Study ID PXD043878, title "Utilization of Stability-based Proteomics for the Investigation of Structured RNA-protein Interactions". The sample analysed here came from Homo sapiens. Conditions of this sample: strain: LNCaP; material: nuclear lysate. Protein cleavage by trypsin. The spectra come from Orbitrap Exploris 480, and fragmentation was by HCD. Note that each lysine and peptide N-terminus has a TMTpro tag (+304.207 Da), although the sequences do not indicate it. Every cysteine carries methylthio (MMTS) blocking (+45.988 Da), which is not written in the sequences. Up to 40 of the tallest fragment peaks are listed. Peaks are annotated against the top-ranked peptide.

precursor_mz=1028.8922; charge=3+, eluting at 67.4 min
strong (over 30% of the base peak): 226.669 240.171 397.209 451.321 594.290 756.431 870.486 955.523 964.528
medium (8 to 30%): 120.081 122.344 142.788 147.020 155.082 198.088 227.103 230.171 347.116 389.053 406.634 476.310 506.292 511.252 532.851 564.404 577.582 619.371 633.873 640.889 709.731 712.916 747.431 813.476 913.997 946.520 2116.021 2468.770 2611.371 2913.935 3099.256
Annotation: b3(2+) +DKV = 476.310, b4(2+) +L = 532.851, b6(2+) +TD = 640.889, b8(2+) +SG = 712.916, b9(2+) +S = 756.431, b11(2+) +LD = 870.486, b12(2+) +S = 913.997, b13(2+) +T = 964.528, b9-H2O(2+) = 747.431, b13-H2O(2+) = 955.523, internal PGIE = 397.209, internal PGIEN = 511.252
Peptide call: DKVLTDSGSLDSTIPGIENTITVT
ID confidence: 90%
Formula: C121[13C]14H228N28[15N]4O48
Precursor error: -6.1 ppm
Source protein: Protein LYRIC (MTDH, Q86UE4)
Position in protein: 208-231
Protein's organism: Homo sapiens
Peptide ends: one end was not made by the enzyme
Order not shown by the fragments: D1-V3, T5-D6, S7-G8, L10-D11, I14-T24